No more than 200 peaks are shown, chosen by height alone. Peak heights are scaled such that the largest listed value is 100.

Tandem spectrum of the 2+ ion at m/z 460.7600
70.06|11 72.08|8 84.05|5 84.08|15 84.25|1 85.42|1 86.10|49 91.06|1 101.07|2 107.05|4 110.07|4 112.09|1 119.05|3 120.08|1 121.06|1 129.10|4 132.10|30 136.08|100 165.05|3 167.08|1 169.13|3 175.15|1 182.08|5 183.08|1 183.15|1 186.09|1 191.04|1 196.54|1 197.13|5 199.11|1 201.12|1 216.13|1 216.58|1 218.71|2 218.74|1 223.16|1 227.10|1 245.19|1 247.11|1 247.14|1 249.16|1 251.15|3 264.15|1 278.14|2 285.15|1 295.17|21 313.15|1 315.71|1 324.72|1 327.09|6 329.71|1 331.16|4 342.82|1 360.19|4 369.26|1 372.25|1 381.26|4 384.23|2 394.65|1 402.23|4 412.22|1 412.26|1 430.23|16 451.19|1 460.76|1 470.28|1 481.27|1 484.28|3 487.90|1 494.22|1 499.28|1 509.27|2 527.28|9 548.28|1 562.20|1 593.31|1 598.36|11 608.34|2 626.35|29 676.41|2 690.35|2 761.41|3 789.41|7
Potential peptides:
1. KSDVPVYL [99%]
Formula: C43H69N9O13
Error: +4.3 ppm
Matched intensity: 78%
Species: Homo sapiens
Explained peaks:
70.06  immonium P
72.08  immonium V
84.08  immonium K-NH3
86.10  immonium L/I
132.10  y1
136.08  immonium Y
169.13  internal-VP-CO
197.13  internal-VP
199.11  b2-NH3
216.13  b2
264.15  b5^2
295.17  y2
313.15  b3-H2O
331.16  b3
360.19  internal-PVY
402.23  a4
412.22  b4-H2O
430.23  b4
460.76  parent^2
509.27  b5-H2O
527.28  b5
598.36  a6
608.34  b6-H2O
626.35  b6
789.41  b7

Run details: Material from Homo sapiens was analysed. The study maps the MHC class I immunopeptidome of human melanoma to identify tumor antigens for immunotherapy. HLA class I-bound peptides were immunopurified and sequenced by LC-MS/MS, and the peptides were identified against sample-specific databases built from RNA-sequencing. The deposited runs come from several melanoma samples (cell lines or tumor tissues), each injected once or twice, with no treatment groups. Recorded for this sample: extract: MHC class I immunoprecipitated peptides. The spectra come from peptides that were not subjected to protease digestion. Data acquired on orbitrap.